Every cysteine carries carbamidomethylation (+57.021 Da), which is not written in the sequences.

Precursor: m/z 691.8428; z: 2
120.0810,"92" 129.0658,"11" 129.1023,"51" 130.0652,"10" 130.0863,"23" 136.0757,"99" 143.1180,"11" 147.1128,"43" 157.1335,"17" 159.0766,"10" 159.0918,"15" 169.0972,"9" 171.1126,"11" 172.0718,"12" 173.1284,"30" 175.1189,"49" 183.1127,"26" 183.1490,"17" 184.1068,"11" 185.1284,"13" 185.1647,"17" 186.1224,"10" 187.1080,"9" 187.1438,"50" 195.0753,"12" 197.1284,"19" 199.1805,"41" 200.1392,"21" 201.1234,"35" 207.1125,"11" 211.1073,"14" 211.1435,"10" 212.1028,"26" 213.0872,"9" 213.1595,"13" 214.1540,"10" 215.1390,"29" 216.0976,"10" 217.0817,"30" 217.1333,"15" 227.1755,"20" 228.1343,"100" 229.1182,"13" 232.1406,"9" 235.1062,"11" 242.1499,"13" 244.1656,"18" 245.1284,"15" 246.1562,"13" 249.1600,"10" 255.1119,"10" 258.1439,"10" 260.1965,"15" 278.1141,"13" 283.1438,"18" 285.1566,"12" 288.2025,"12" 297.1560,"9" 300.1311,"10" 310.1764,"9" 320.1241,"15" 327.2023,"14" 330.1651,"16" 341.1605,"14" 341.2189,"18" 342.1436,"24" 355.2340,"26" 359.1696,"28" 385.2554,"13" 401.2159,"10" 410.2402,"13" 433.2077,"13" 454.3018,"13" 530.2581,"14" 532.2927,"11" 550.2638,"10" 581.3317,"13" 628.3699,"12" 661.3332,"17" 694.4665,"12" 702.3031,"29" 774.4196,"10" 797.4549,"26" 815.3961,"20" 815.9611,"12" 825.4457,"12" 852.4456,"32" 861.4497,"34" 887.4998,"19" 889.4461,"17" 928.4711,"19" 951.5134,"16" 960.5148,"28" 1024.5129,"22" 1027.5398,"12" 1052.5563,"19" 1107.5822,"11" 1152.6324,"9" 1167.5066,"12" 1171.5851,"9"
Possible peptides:
  NPFYSLEM[Oxidation]PIR: high, 99%
Precursor mass error: +0.7 ppm
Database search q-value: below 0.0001
Fragment annotation:
175.1189 y1
288.2025 y2
385.2554 y3
532.2927 y4
661.3332 y5
774.4196 y6
861.4497 y7
1024.5129 y8
1171.5851 y9
212.1028 b2
359.1696 b3
797.4549 y7-CH4SO
960.5148 y8-CH4SO
1107.5822 y9-CH4SO
195.0753 b2-NH3
341.1605 b3-H2O
342.1436 b3-NH3
184.1068 a2
330.1651 internal SLE
120.0810 immonium F
136.0757 immonium Y

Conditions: Species: Homo sapiens. Recorded for this sample: strain: SUM159; material: cancer cells; resistance: MZ1-resistant; extract: total proteome. enzyme=trypsin. Fragmented by HCD.